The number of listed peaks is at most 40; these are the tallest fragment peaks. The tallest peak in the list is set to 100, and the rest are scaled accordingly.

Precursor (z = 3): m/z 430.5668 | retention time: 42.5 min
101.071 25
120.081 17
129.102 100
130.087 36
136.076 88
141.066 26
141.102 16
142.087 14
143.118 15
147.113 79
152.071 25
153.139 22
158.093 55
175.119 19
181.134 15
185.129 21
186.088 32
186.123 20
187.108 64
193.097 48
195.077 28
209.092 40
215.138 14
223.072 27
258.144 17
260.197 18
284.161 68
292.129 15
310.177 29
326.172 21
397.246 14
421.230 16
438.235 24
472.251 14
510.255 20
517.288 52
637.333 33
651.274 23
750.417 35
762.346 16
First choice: NAAPK[+58.0055]IAQYQK
Reliability: 75%
Alternatives: other, probability 25%
Neutral mass: 1288.679 Da
Explained peaks: 101.071 -> immonium Q; 129.102 -> y1-H2O; 130.087 -> y1-NH3; 136.076 -> immonium Y; 147.113 -> y1; 158.093 -> a2; 186.088 -> b2; 258.144 -> y2-NH3; 397.246 -> PK[+58.0055]I internal; 438.235 -> y3; 517.288 -> y8++; 637.333 -> y5; 750.417 -> y6

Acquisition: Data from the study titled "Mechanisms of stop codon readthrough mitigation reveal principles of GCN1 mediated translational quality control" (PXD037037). Organisms in this study: Caenorhabditis elegans and Homo sapiens. For digestion, trypsin was used. Instrument used: Q Exactive HF. Fragmentation used: HCD.